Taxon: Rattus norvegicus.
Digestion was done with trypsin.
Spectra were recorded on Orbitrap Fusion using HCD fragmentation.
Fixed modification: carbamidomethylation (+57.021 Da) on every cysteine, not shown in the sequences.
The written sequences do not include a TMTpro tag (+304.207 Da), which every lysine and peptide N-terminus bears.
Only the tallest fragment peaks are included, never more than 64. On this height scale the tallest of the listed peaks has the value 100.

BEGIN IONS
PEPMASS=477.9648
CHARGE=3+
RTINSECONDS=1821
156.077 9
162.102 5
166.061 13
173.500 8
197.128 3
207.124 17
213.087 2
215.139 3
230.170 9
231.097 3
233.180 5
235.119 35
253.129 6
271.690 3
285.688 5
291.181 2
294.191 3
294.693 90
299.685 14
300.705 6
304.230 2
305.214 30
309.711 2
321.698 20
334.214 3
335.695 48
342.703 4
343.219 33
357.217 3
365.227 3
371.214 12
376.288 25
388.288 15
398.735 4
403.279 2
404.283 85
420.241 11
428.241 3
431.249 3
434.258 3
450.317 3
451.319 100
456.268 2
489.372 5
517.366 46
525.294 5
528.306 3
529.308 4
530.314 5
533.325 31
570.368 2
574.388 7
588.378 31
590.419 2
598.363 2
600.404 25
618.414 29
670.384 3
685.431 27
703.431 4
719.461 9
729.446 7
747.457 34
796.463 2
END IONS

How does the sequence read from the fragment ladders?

The precursor sits at m/z 477.9648 with charge 3+, so the neutral mass is 1430.873 Da.

With water plus a proton (19.018) as the starting point, the y ladder from the C-terminus reads:
y1 451.319: +432.301 = K(+304.21)
y2 588.378: +137.059 = H
y3 685.431: +97.053 = P
From: last y ion; to: whole peptide (MH+); difference: 746.45 = a gap, not read here

Starting from a proton (1.007), the b series reads from the N-terminus:
b1 404.283: +403.276 = V with the terminal +304.21
b2 517.366: +113.083 = L/I
b3 618.414: +101.048 = T
b4 747.457: +129.043 = E
Gap between the last b ion and the whole peptide (MH+, less water): 666.41 = a gap, not read here

Peptide match VITEPHK; calc. mass 1430.874 Da. The steps do not tell L from I, so the letters chosen there are not shown by the ladders.

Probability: 0.99
Peak assignments:
mz,ion
197.128,int IT-H2O
207.124,int PH-CO
213.087,int TE-H2O
215.139,int IT
231.097,int TE
235.119,int PH
294.693,y2++
305.214,tag ion
343.219,y3++
376.288,a1
398.735,y4-H2O++
404.283,b1
451.319,y1
489.372,a2
517.366,b2
570.368,y2-H2O
588.378,y2
590.419,a3
600.404,b3-H2O
618.414,b3
685.431,y3
719.461,a4
729.446,b4-H2O
747.457,b4
796.463,y4-H2O